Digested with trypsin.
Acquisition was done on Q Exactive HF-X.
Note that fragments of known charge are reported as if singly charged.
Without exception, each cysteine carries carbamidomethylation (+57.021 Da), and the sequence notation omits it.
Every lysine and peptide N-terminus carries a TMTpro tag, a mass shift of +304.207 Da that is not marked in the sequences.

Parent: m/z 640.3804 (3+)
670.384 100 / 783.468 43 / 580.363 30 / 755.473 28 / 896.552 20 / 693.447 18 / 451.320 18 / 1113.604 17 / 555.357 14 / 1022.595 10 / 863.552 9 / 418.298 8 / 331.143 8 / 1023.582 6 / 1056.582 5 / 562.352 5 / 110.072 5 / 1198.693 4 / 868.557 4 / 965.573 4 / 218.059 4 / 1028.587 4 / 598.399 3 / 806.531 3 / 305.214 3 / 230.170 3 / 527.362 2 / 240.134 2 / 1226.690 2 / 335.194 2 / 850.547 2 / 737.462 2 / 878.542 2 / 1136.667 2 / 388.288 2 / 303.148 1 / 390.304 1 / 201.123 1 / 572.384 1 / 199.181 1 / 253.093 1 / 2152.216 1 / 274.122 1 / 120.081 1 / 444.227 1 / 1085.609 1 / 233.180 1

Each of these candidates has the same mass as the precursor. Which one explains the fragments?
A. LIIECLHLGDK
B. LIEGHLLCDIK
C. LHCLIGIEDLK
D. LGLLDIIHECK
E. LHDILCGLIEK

The answer is LHDILCGLIEK, option E.

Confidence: high
Fragment matches:
* 670.384 = b3
* 783.468 = b4
* 580.363 = y2
* 755.473 = a4
* 896.552 = b5
* 693.447 = y3
* 451.320 = y1
* 1113.604 = b7
* 555.357 = b2
* 863.552 = y5
* 418.298 = b1
* 331.143 = int(LCG)
* 1023.582 = y6
* 1056.582 = b6
* 562.352 = y2-H2O
* 110.072 = imm H
* 1198.693 = a8
* 868.557 = a5
* 218.059 = int(CG)
* 1028.587 = a6
* 806.531 = y4
* 305.214 = intact tag
* 527.362 = a2
* 1226.690 = b8
* 878.542 = b5-H2O
* 1136.667 = y7
* 390.304 = a1
* 253.093 = int(HD)
* 274.122 = int(LC)
* 444.227 = int(ILCG)
* 1085.609 = a7